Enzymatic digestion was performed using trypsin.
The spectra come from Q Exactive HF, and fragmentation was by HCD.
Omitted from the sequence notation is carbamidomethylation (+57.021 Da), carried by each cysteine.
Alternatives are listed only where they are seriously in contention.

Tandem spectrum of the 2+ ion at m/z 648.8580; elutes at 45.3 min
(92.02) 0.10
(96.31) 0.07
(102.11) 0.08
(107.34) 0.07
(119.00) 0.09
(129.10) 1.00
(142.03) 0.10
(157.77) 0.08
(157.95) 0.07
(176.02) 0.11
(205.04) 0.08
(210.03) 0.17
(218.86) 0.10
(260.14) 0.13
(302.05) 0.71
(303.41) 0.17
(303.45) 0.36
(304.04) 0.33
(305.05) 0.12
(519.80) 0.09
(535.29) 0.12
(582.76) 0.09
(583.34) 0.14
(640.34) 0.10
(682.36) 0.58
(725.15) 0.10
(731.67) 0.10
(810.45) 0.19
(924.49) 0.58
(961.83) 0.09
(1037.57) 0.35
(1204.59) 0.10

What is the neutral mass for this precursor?
Subtract 1.00728 from the m/z and multiply the result by 2: 1295.701 Da.

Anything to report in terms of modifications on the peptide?
No, there is none to report.

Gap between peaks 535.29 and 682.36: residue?
gap=147.07; residue=phenylalanine (F); residue mass=147.07

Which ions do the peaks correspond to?
535.29 is y5, 682.36 is y6 +F, 810.45 is y7 +K, 924.49 is y8 +N, 1037.57 is y9 +L, 583.34 is y10²⁺ +K, 260.14 is b2 +MK, 640.34 is p-NH3²⁺

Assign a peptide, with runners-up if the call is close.
MKLNKFVSSSR (confidence 0.99)

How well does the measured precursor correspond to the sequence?
The mass error is -0.4 ppm, as the calculated m/z is 648.8583.

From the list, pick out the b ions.
b2.

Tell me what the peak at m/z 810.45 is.
The m/z 810.45 peak is y7, meaning the last 7 residues (KFVSSSR), charge 1+.